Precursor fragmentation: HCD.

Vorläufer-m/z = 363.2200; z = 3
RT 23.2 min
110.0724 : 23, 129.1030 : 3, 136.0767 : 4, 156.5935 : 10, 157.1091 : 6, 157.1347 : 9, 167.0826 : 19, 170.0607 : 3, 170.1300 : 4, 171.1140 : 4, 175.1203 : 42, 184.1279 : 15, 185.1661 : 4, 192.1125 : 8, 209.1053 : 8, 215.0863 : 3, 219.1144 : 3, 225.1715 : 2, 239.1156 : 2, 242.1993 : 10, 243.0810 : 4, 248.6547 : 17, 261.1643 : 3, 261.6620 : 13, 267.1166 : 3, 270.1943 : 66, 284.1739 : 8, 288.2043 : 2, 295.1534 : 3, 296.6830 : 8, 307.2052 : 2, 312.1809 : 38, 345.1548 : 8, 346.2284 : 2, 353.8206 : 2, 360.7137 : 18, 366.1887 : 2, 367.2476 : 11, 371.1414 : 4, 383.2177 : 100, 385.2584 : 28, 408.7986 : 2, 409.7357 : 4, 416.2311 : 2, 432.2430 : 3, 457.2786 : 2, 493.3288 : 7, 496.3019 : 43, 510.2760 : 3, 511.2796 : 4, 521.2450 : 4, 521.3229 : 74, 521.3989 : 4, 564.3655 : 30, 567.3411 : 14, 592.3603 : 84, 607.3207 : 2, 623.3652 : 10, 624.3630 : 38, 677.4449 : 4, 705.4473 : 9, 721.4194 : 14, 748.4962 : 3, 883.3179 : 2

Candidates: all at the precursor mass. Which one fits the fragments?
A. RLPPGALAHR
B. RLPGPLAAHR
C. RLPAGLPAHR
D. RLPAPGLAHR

A, that is, RLPPGALAHR.

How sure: 0.90
Annotation: 110.07 is imm H; 156.59 is y_2^2; 157.11 is y_1-18; 175.12 is y_1; 184.13 is b_3^2; 192.11 is y_3^2; 209.11 is internal AH; 242.20 is a_2; 248.65 is y_4^2; 261.16 is b_5^2; 270.19 is b_2; 284.17 is y_5^2; 295.15 is y_2-17; 296.68 is b_6^2; 312.18 is y_2; 366.19 is y_3-17; 367.25 is b_3; 383.22 is y_3; 409.74 is y_8^2; 457.28 is b_9^2; 493.33 is a_5; 496.30 is y_4; 521.32 is b_5; 564.37 is a_6; 567.34 is y_5; 592.36 is b_6; 624.36 is y_6; 705.45 is b_7; 721.42 is y_7